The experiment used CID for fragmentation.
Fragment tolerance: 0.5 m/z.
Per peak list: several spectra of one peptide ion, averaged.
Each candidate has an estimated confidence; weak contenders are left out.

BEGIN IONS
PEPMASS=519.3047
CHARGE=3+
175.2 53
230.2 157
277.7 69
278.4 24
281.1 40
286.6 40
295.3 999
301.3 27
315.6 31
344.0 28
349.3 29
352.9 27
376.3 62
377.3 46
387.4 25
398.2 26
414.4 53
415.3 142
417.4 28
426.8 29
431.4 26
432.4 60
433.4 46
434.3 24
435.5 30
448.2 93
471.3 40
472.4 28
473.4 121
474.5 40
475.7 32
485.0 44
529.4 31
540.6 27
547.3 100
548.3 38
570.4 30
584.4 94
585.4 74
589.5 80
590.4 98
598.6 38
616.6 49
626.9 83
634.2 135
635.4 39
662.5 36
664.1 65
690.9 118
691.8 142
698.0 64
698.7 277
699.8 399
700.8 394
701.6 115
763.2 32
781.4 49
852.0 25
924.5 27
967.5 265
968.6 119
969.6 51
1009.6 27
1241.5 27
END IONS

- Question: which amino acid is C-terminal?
  R, arginine.

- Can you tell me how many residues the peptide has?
  Peptide length = 10 residues.

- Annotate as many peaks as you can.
  175.2 y1; 589.5 y3; 295.3 y3(2+); 1009.6 y7; 590.4 y9(2+); 448.2 b2; 547.3 b3; 634.2 b4; 781.4 b5; 426.8 b6(2+); 967.5 b7; 691.8 b9(2+); 529.4 b3-H2O; 548.3 b3 13C; 635.4 b4 13C; 968.6 b7 13C

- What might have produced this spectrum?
  (tmt)-FAVSFADGK(tmt)R
Certainty: 99%